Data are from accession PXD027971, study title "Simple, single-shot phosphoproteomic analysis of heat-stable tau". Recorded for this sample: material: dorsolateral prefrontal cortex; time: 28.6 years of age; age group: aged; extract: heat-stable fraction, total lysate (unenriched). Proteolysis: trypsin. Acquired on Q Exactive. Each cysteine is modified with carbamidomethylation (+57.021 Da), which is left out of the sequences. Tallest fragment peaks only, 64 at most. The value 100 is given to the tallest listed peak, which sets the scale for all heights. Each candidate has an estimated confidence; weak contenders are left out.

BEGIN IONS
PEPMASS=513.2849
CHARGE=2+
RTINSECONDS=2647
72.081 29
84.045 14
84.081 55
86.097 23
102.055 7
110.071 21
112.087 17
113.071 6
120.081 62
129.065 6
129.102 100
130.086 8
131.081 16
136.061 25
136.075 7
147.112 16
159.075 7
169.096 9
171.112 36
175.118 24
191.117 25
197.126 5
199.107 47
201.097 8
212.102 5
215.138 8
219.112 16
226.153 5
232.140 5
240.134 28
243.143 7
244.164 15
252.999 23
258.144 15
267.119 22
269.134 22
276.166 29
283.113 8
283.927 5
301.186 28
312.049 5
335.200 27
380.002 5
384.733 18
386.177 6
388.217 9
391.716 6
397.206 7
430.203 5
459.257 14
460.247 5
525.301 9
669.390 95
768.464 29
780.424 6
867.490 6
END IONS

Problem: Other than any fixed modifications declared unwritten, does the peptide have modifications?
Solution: Modifications to report: none.

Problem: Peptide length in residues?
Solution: Residues: 11.

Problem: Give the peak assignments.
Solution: 129.10 is y1-H2O; 669.39 is y7; 84.08 is K-NH3 immonium; 301.19 is y3; 335.20 is y7(2+); 86.10 is L/I immonium; 147.11 is y1; 131.08 is a2; 459.26 is y5; 388.22 is y4; 130.09 is y1-NH3; 159.08 is b2; 867.49 is y9

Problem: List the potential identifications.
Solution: ASPTPLASPGK
Assignment confidence: 98%

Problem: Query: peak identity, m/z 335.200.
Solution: That peak, m/z 335.200, is y7(2+): the last 7 residues (PLASPGK), charge 2+.

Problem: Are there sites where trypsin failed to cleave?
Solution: No, none.

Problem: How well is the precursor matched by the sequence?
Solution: The error is -0.1 ppm, given a calculated m/z of 513.2849.

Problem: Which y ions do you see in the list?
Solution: y1, y3, y4, y5, y7 and y9.